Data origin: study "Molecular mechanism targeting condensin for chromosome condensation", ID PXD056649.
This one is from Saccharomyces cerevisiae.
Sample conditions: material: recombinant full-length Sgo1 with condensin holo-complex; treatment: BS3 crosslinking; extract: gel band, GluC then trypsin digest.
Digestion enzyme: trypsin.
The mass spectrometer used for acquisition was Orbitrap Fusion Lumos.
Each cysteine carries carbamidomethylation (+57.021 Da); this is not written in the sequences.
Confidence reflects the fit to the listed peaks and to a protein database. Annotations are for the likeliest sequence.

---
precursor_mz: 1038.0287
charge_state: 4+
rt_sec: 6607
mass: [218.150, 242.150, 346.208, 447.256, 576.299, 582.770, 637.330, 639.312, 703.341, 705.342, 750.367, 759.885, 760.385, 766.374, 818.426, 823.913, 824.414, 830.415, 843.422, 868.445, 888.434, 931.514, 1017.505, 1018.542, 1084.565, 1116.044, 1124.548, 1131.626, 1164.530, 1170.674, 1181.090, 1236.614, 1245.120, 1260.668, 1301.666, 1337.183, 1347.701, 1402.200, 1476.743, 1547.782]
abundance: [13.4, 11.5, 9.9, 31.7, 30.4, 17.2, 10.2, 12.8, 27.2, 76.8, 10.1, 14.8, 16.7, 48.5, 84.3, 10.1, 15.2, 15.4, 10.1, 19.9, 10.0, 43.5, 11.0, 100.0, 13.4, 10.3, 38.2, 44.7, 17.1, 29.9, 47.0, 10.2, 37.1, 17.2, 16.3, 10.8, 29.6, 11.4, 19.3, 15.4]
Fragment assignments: y2 (218.15), LQ internal (242.15), y3 (346.21), y4 (447.26), y5 (576.30), b9^2 (582.77), b5 (637.33), b10^2 (639.31), b11^2 (703.34), y6 (705.34), b12^2 (759.89), b12^2+i (760.39), b6 (766.37), y7 (818.43), b13^2 (823.91), b13^2+i (824.41), b20^3 (830.42), b14^2 (888.43), y8 (931.51), y9 (1018.54), b18-NH3^2 (1116.04), b18^2 (1124.55), y10 (1131.63), b9 (1164.53), b19^2 (1181.09), b20-NH3^2 (1236.61), b20^2 (1245.12), y11 (1260.67), b21^2 (1301.67), b22^2 (1337.18), y12 (1347.70), y13 (1476.74), y14 (1547.78)
Plausible peptides:
1. HEKELEPWDLQLQEKESQIQLAESELSLLEETQAK (high, 99%)
Chemical formula: C181H290N46O65; Share of listed intensity explained: 90%; Bonds covered: 24 of 34; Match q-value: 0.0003; Source protein: Structural maintenance of chromosomes protein 4 (SMC4, Q12267); Protein's organism: Saccharomyces cerevisiae; Order not fixed by the main ion series: H1-L5, P7-D9, K15-Q18, A34-K35